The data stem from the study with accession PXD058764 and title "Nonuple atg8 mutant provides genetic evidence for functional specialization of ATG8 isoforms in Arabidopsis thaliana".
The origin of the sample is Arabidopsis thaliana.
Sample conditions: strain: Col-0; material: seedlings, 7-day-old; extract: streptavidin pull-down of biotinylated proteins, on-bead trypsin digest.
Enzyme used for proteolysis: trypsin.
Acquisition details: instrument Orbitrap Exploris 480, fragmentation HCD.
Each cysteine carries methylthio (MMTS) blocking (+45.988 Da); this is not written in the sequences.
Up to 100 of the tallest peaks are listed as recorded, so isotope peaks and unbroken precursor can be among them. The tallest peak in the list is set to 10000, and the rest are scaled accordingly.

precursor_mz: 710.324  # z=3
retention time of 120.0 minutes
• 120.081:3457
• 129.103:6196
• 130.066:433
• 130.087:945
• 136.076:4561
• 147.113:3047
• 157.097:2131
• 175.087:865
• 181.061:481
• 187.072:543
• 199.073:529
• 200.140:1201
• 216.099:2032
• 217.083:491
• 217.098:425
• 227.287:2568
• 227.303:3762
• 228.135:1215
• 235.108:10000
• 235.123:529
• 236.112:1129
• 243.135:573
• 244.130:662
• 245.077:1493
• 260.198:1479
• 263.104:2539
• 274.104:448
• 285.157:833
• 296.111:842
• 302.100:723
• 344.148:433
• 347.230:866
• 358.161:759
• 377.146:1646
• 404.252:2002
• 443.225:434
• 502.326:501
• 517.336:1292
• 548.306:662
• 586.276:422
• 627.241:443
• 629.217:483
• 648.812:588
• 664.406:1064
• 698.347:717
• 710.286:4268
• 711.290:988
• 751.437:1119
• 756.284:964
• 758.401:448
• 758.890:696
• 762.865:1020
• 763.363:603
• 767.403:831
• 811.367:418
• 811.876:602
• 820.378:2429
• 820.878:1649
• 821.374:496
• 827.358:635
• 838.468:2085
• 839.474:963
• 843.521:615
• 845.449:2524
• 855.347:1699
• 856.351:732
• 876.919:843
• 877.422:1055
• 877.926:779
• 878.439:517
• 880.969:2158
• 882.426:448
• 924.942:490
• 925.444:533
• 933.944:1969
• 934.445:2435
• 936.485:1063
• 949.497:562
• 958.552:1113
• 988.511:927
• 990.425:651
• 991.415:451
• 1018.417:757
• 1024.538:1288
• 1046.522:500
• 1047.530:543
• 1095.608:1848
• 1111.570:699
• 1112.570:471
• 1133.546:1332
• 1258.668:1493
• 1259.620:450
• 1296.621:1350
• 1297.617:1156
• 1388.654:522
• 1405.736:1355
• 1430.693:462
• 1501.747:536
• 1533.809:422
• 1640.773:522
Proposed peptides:
1. DFNIDEVYSGESSFIGSLK with a sodium ion in place of a proton (+21.982 Da); the site is not settled - 90%
Observed mass: 2127.950 Da
Fragment ions: [(120.08, "Imm-F"), (129.10, "y1-18"), (130.09, "y1-17"), (136.08, "Imm-Y"), (147.11, "y1"), (200.14, "int NI-28"), (217.08, "int DE-28"), (228.14, "int NI"), (235.11, "a2"), (236.11, "a2 13C"), (245.08, "int DE"), (260.20, "y2"), (263.10, "b2"), (344.15, "int DEV"), (347.23, "y3"), (358.16, "int IDE"), (377.15, "b3"), (404.25, "y4"), (517.34, "y5"), (648.81, "y12^2+"), (664.41, "y6"), (698.35, "y13^2+"), (751.44, "y7"), (762.87, "y14^2+"), (763.36, "y14^2+ 13C"), (811.37, "y15-18^2+"), (820.38, "y15^2+"), (820.88, "y15^2+ 13C"), (821.37, "y15^2+ 13C2"), (838.47, "y8"), (839.47, "y8 13C"), (876.92, "y16^2+"), (877.42, "y16^2+ 13C"), (877.93, "y16^2+ 13C2"), (924.94, "y17-18^2+"), (925.44, "y17-18^2+ 13C"), (933.94, "y17^2+"), (934.45, "y17^2+ 13C"), (1046.52, "y10"), (1047.53, "y10 13C"), (1133.55, "y11"), (1296.62, "y12"), (1297.62, "y12 13C")]